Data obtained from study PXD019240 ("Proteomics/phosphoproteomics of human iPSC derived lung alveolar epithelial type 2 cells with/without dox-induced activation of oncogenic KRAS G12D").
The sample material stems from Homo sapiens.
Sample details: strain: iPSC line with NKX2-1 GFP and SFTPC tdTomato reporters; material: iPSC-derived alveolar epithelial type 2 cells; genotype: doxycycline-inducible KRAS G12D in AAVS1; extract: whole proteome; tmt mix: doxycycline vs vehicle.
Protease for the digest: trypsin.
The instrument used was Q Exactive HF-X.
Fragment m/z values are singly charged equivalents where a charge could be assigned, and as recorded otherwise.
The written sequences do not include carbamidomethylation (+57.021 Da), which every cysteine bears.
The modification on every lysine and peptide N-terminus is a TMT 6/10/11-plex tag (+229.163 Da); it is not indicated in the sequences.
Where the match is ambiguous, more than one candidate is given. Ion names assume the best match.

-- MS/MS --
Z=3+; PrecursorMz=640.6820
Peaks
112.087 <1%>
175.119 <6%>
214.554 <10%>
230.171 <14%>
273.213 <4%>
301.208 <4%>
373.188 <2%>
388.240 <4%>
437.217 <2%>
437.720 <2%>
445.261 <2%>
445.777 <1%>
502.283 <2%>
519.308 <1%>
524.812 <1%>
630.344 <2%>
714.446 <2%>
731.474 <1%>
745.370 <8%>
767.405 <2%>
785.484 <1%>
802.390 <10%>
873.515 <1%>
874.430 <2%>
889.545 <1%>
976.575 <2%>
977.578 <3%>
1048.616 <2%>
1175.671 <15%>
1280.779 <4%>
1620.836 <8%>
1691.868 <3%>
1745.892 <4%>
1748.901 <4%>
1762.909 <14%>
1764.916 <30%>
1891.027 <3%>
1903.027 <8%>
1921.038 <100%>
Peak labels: {"y11": 1175.671, "cleaved tag": 230.171, "b7": 802.390, "b6": 745.370, "y1": 175.119, "b1": 301.208, "b2": 388.240, "a1": 273.213, "y5-NH3": 714.446, "b4": 502.283, "b5": 630.344, "y8": 976.575, "b3": 445.261, "imm. R-NH3": 112.087, "y5": 731.474, "y6-NH3": 785.484, "y7": 889.545}
Match: ASGGQDGAASSAGAAKR [confident]
Modified residues: only the fixed ones; Molecular formula: C72[13C]8H136N24[15N]2O28; Calculated monoisotopic mass: 1919.0226 Da; Matched intensity: 28%; Bond coverage: 11 of 16; Protein match: Nucleolar pre-ribosomal-associated protein 1 (URB1, O60287); Species: Homo sapiens; Order not shown by the fragments: S11-A12, G13-K16